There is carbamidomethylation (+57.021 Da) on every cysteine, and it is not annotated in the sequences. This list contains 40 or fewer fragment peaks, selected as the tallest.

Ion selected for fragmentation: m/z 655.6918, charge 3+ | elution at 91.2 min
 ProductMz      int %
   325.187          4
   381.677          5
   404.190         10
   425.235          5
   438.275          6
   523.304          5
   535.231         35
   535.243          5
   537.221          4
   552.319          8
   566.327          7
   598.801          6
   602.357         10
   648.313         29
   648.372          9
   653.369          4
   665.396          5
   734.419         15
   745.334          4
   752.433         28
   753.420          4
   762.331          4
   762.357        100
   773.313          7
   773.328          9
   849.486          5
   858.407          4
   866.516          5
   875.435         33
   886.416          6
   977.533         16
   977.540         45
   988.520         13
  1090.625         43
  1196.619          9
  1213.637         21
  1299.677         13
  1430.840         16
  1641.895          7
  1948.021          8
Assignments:
mz,ion
404.190,y3 +NDR
535.231,y4 +M
648.313,y5 +L
762.357,y6 +N
381.677,y6++
875.435,y7 +I
988.520,y8 +L
1213.637,y10 +PQ
325.187,b4
438.275,b5 +L
552.319,b6 +N
665.396,b7 +L
752.433,b8 +S
849.486,b9 +P
977.540,b10 +Q
1090.625,b11 +L
1430.840,b14 +INL
745.334,y6-NH3
858.407,y7-NH3
1196.619,y10-NH3
598.801,y10-NH3++
648.372,b7-NH3
734.419,b8-H2O
566.327,PQLIN internal
Match: VGPALNLSPQLINLMNDR, probability 99%
Modifications: none
Formula: C85H145N25O26S
Bonds covered: 12 of 17
From protein: Uncharacterized protein (A0A6M4B741)
Location: 469-486
Measured neutral mass: 1964.054 Da
Residues the ladder does not order: V1-A4, N16-R18

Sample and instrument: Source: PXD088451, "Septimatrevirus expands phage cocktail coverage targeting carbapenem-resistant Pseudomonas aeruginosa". The proteins were cleaved with trypsin. Spectra were acquired on timsTOF HT.